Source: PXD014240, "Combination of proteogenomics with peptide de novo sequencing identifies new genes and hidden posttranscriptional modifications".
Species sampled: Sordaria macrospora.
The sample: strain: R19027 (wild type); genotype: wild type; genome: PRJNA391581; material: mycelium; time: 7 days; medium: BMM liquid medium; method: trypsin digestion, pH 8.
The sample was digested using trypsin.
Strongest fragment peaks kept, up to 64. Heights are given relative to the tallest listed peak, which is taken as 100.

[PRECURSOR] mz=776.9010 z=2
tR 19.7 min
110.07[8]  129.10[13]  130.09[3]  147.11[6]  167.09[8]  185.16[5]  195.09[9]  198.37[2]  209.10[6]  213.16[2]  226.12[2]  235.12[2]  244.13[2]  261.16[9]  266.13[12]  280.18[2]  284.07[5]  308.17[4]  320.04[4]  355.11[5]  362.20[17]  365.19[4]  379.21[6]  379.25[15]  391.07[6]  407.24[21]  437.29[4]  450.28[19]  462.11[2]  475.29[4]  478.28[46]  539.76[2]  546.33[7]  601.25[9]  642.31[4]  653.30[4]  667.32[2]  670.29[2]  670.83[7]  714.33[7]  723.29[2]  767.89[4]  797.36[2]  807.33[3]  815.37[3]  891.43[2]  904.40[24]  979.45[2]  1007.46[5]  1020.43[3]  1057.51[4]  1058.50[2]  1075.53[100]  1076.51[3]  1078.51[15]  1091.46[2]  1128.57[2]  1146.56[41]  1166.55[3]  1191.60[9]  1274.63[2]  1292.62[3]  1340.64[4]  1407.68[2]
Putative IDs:
* VLGHAPSDTEAITNK 99%
Error: -1.2 ppm
Explained intensity: 77%
Bonds covered: 10 of 14
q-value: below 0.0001
From protein: asparagine--tRNA ligase (SMACR_02218, A0A8S8ZUV0)
Protein positions: 233-247
Species: Sordaria macrospora
Neutral mass: 1551.787 Da
Peak assignments: 147.11 y1, 261.16 y2, 362.20 y3, 475.29 y4, 546.33 y5, 891.43 y8, 1075.53 y10, 1146.56 y11, 642.31 y12 2+, 1340.64 y13, 670.83 y13 2+, 213.16 b2, 407.24 b4, 478.28 b5, 1078.51 b11, 539.76 b11 2+, 1191.60 b12, 129.10 y1-H2O, 130.09 y1-NH3, 244.13 y2-NH3, 1057.51 y10-H2O, 1058.50 y10-NH3, 1128.57 y11-H2O, 1274.63 b13-H2O, 185.16 a2, 450.28 a5, 767.89 precursor-H2O 2+, 167.09 internal GH-CO, 195.09 internal GH, 209.10 internal HA, 266.13 internal GHA, 308.17 internal LGH, 379.21 internal LGHA, 601.25 internal PSDTEA, 110.07 imm H